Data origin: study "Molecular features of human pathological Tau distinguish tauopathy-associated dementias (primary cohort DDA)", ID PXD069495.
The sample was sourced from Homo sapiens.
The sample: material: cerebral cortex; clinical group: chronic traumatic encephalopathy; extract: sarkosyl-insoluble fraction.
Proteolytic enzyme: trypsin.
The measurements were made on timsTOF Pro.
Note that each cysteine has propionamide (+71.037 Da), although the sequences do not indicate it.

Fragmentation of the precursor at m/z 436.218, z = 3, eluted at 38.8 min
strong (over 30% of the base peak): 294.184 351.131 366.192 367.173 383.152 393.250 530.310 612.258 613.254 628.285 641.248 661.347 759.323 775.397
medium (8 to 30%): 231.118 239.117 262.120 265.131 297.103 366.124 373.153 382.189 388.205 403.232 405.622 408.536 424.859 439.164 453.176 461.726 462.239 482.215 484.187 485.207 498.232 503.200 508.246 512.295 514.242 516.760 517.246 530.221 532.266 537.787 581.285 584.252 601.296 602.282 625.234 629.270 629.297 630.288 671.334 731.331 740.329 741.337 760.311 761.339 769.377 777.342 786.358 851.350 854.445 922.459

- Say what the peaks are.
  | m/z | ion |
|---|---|
| 294.184 | y(2) |
| 393.250 | y(3) |
| 530.310 | y(4) |
| 661.347 | y(5) |
| 775.397 | y(6) |
| 388.205 | y(6)++ |
| 922.459 | y(7) |
| 461.726 | y(7)++ |
| 777.342 | b(6) |
| 517.246 | y(8)-NH3++ |
| 581.285 | y(9)-NH3++ |
| 239.117 | b(2)-H2O |
| 367.173 | b(3)-H2O |
| 514.242 | b(4)-H2O |
| 628.285 | b(5)-H2O |
| 629.270 | b(5)-NH3 |
| 759.323 | b(6)-H2O |
| 760.311 | b(6)-NH3 |
| 498.232 | b(8)-H2O++ |
| 262.120 | int FN |
| 383.152 | int NMH |
| 530.221 | int FNMH |

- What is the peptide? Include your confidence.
  QQQFNMHVFK [high]

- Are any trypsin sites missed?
  None present.

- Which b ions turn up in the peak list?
  b6.

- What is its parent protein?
  Unconventional myosin-Va (MYO5A, Q9Y4I1), residues 462 to 471; it is shared, with other genes numbering 1.

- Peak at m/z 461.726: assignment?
  Peak m/z 461.726 -> y(7)++: the last 7 residues (FNMHVFK), charge 2+.